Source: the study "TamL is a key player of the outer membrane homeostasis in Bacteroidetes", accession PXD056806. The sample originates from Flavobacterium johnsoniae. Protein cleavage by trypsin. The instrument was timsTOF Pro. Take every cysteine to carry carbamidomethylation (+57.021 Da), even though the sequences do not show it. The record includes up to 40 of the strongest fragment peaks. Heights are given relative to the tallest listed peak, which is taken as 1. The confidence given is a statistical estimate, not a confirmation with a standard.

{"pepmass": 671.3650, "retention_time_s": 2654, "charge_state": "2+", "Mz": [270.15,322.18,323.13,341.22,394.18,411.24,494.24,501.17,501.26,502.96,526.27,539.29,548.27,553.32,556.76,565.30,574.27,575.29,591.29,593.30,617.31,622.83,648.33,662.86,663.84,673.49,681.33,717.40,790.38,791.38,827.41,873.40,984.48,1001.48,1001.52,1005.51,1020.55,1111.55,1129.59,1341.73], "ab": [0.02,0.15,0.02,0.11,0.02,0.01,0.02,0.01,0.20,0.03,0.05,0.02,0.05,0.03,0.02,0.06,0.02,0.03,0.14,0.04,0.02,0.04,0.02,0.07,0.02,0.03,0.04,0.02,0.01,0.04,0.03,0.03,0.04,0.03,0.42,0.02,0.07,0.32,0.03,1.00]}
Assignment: VIQPNAKPGDFR
Estimated probability: 75%
Precursor neutral mass: 1340.715 Da
Fragment ions: 322.18: y2, 341.22: b3, 411.24: int(PNAK), 494.24: y4, 501.26: y9(2+), 565.30: y10(2+), 574.27: y5-NH3, 591.29: y5, 662.86: p-NH3(2+), 984.48: y9-NH3, 1001.52: y9, 1020.55: b10, 1111.55: y10-H2O, 1129.59: y10, 1341.73: p